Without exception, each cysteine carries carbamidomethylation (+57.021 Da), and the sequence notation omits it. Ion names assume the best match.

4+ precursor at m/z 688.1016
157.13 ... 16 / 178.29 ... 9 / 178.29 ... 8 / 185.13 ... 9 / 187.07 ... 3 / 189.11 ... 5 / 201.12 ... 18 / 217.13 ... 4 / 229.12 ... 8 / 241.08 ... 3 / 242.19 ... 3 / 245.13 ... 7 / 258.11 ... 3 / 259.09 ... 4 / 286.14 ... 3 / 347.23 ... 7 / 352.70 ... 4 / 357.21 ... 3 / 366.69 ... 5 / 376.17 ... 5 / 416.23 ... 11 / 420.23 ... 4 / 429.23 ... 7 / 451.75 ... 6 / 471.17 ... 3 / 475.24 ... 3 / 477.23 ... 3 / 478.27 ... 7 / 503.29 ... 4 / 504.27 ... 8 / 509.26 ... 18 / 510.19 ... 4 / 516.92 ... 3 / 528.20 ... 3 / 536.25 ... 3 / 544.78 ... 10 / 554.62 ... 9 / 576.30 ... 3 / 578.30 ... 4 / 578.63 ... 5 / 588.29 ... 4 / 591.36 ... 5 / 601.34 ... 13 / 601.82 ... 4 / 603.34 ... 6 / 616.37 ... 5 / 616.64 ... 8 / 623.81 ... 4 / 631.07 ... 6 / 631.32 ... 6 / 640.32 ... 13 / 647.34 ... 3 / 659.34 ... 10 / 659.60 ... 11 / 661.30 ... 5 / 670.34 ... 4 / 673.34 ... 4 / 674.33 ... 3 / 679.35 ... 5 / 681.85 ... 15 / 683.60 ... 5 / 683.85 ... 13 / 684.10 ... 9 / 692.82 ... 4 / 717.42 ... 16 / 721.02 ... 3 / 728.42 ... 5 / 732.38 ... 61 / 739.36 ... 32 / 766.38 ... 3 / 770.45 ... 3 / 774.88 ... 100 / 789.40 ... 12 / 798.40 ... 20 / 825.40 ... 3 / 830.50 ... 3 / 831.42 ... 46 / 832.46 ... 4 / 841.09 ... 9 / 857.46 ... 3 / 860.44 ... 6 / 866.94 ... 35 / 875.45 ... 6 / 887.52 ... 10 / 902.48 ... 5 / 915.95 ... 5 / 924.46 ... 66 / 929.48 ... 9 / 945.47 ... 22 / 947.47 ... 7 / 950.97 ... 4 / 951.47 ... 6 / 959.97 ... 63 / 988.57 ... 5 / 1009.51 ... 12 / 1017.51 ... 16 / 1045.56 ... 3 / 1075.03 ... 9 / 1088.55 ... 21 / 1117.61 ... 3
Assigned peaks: 347.23 = y3 +SLK | 478.27 = y4 +M | 591.36 = y5 +L | 728.42 = y6 +H | 857.46 = y7 +E | 429.23 = y7++ | 681.85 = y11++ | 739.36 = y12++ +D | 774.88 = y13++ +A | 516.92 = y13+++ | 831.42 = y14++ +L | 554.62 = y14+++ | 866.94 = y15++ +A | 578.30 = y15+++ | 924.46 = y16++ +D | 616.64 = y16+++ | 959.97 = y17++ +A | 640.32 = y17+++ | 1009.51 = y18++ +V | 673.34 = y18+++ | 1075.03 = y19++ +M | 798.40 = y21+++ +PF | 841.09 = y22+++ +K | 631.07 = y22++++ | 659.34 = y23++++ +I | 229.12 = b2 +DI | 357.21 = b3 +K | 601.34 = b5 +PF | 732.38 = b6 +M | 366.69 = b6++ | 416.23 = b7++ +V | 902.48 = b8 +A | 451.75 = b8++ | 1017.51 = b9 +D | 509.26 = b9++ | 1088.55 = b10 +A | 544.78 = b10++ | 242.19 = y2-H2O | 420.23 = y7-H2O++ | 915.95 = y16-NH3++ | 950.97 = y17-H2O++ | 951.47 = y17-NH3++ | 201.12 = a2 | 683.60 = parent-H2O++++ | 683.85 = parent-NH3++++ | 157.13 = int(AL-CO) | 185.13 = int(AL) | 187.07 = int(AD) | 217.13 = int(PF-CO) | 245.13 = int(PF) | 258.11 = int(ADA) | 286.14 = int(VAD) | 376.17 = int(PFM) | 475.24 = int(PFMV) | 504.27 = int(KPFM) | 661.30 = int(PFMVAD) | 578.63 = y15+++ isotope | 631.32 = y22++++ isotope | 659.60 = y23++++ isotope | 684.10 = parent-NH3++++ isotope
Call: DIKPFMVADALADFSRDEHLMSLK
Posterior probability: 99%
Not ruled out: none close
Modified residues: none | Precursor mass error: +5.7 ppm | Share of listed intensity explained: 80% | Bond coverage: 17 of 23 | Protein's organism: Escherichia coli | Neutral mass: 2748.377 Da

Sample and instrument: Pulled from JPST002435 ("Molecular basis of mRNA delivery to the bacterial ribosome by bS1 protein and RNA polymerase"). Biological source: Escherichia coli. Recorded for this sample: fraction: peptide SEC fraction 7. Protease: trypsin. Which instrument and fragmentation? Orbitrap Fusion Lumos and HCD.